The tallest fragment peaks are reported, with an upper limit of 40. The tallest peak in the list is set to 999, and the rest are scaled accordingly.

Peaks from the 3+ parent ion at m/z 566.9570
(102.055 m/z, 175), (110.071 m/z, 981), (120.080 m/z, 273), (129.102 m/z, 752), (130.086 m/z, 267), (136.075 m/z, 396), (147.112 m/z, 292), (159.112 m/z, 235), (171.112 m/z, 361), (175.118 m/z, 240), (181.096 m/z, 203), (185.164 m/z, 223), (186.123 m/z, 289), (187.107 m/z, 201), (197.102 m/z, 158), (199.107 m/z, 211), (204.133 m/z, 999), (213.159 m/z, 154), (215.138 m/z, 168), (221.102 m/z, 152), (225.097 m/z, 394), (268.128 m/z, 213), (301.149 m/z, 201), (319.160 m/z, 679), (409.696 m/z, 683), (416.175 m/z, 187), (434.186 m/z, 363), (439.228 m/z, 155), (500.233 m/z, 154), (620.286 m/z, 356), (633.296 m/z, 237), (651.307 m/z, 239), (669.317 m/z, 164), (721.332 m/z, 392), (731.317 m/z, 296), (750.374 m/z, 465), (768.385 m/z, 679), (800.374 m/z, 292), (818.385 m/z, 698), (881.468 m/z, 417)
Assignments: 147.11: y1 +K, 204.13: y2 +G, 319.16: y3 +N[+0.9840], 434.19: y4 +D, 620.29: y6 +SV, 721.33: y7 +T, 818.39: y8 +P, 409.70: y8²⁺, 669.32: b6, 768.39: b7 +V, 881.47: b8 +L, 129.10: y1-H2O, 130.09: y1-NH3, 186.12: y2-H2O, 187.11: y2-NH3, 301.15: y3-H2O, 416.18: y4-H2O, 800.37: y8-H2O, 651.31: b6-H2O, 750.37: b7-H2O, 215.14: a2, 171.11: int(PT-CO), 181.10: int(PT-H2O), 185.16: int(VL-CO), 197.10: int(SH-CO), 199.11: int(PT), 213.16: int(VL), 225.10: int(SH), 439.23: int(HTTV), 500.23: int(PTSVD), 102.06: imm E, 110.07: imm H
Peptide: LESHTTVLPTSVDN[+0.9840]GK, 0.99
Modified residues: deamidation on N14
Formula: C72H119N19O28
Precursor error: +1.2 ppm
Protein: Dolichyl-diphosphooligosaccharide--protein glycosyltransferase subunit 1 (Bma-ribo-1, A0A0K0JKY4)
Observed mass: 1697.849 Da

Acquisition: Organism: Brugia malayi. Sample details: material: microfilariae; time: microfilariae; treatment: PNGase F deglycosylation in 18O water; extract: total tryptic peptides (no enrichment). Enzyme: trypsin. Instrument = Q Exactive; fragmentation = HCD.